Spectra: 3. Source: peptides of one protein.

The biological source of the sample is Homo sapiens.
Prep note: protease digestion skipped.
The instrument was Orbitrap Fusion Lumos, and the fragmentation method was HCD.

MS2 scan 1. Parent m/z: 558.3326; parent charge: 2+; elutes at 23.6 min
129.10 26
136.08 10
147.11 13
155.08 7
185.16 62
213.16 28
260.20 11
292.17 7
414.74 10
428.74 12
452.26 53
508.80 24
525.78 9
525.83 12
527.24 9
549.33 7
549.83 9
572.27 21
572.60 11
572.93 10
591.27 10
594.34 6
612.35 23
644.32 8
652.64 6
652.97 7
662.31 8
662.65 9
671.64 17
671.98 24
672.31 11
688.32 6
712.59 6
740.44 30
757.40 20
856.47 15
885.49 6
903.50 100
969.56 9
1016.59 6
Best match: VIYKNTHIK
Match probability: 99%
Peak identities: [(903.50, "y7"), (185.16, "a2"), (452.26, "y7++"), (740.44, "y6"), (213.16, "b2"), (129.10, "y1-H2O"), (508.80, "y8++"), (612.35, "y5"), (856.47, "b7"), (147.11, "y1"), (428.74, "b7++"), (260.20, "y2"), (136.08, "Imm-Y"), (969.56, "b8"), (549.83, "precursor-H2O++ isotope"), (292.17, "int YK"), (549.33, "precursor-H2O++"), (1016.59, "y8"), (885.49, "y7-H2O"), (594.34, "y5-H2O")]

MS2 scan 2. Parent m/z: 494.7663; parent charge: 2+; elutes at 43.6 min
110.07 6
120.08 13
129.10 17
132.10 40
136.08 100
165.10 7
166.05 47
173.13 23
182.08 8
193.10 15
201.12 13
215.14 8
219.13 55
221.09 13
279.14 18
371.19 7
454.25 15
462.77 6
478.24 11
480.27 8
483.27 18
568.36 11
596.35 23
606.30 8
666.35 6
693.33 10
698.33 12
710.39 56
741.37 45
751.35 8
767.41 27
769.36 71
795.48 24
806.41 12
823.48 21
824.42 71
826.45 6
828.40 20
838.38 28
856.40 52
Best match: ARSPAINLM[Oxidation]
Match probability: 99%
Peak identities: [(710.39, "b7"), (166.05, "y1"), (795.48, "a8"), (596.35, "b6"), (823.48, "b8"), (483.27, "b5"), (279.14, "y2"), (568.36, "a6"), (215.14, "y2-CH4SO"), (462.77, "precursor-CH4SO++")]
Likely also present: YGTRYGASL (2+, m/z 494.25): y1 132.10, y2 219.13, b2 221.09, b4 478.24, y6 666.35, b6 698.33, y7 767.41, b7 769.36, y8 824.42, b8 856.40

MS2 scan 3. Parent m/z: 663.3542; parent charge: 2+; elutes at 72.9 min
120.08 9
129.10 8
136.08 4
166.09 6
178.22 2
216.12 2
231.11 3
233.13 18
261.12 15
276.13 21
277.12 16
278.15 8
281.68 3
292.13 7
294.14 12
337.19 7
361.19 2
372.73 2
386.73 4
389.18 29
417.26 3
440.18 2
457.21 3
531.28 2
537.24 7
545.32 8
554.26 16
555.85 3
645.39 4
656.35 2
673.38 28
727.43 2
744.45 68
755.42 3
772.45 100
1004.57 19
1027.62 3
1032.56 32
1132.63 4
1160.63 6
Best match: RLFQQVPYQF
Match probability: 99%
Peak identities: [(772.45, "b6"), (744.45, "a6"), (1032.56, "b8"), (389.18, "int PYQ"), (673.38, "b5"), (276.13, "y2-H2O"), (1004.57, "a8"), (233.13, "int PY-CO"), (554.26, "y4"), (277.12, "y2-NH3"), (261.12, "int PY"), (294.14, "y2"), (120.08, "Imm-F"), (545.32, "b4"), (337.19, "b5++"), (292.13, "int YQ"), (537.24, "y4-NH3"), (1160.63, "b9"), (166.09, "y1"), (645.39, "a5"), (136.08, "Imm-Y"), (1132.63, "a9"), (386.73, "b6++"), (417.26, "b3"), (457.21, "y3"), (755.42, "b6-NH3"), (440.18, "y3-NH3"), (656.35, "b5-NH3")]

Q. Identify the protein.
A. Protein mono-ADP-ribosyltransferase PARP9 (PARP9, Q8IXQ6).

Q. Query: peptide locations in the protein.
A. VIYKNTHIK (224-232), ARSPAINLM (512-520), RLFQQVPYQF (702-711).

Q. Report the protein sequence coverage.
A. 3% (28 of 854 residues).